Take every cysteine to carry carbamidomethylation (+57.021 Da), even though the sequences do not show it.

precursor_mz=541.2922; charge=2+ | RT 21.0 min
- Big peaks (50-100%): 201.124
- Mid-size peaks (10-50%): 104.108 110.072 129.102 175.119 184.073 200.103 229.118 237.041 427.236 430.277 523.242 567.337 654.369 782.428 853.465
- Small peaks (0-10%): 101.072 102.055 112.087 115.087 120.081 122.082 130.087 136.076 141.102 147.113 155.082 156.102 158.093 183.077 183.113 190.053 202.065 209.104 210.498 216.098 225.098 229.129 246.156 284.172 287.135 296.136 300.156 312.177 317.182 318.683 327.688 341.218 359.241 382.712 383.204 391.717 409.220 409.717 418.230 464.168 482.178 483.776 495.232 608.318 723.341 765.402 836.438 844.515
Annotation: imm(Q) = 101.072 | imm(H) = 110.072 | imm(R-NH3) = 112.087 | y1-NH3 = 158.093 | y1 = 175.119 | internal-AQ = 200.103 | a2 = 201.124 | internal-HA = 209.104 | internal-QS = 216.098 | internal-SH = 225.098 | b2 = 229.118 | y2-NH3 = 229.129 | y2 = 246.156 | y5++ = 284.172 | internal-AQS = 287.135 | internal-SHA = 296.136 | b3 = 300.156 | y6-H2O++ = 318.683 | y6++ = 327.688 | y3 = 359.241 | y7-H2O++ = 382.712 | y7-NH3++ = 383.204 | y7++ = 391.717 | internal-SHAI = 409.220 | y8-H2O++ = 418.230 | y8++ = 427.236 | y4 = 430.277 | y9++ = 483.776 | y5 = 567.337 | y6 = 654.369 | b7 = 723.341 | y7-NH3 = 765.402 | y7 = 782.428 | y8 = 853.465
Top candidate: DIAQSHAIAR
How sure: almost certain, 99%
Modifications: none; Precursor error: +2.1 ppm; Explained intensity: 75%; Bonds covered: 9 of 9; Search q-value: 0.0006; Order not fixed by the main ion series: none

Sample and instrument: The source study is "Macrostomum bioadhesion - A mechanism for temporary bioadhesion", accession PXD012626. Sample origin: Macrostomum lignano. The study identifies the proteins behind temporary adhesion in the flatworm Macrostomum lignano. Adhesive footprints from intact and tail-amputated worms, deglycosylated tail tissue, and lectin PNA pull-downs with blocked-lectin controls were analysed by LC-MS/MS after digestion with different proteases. Sample details: strain: DV1. Enzymatic digestion was performed using trypsin. These are HCD spectra acquired on Q Exactive.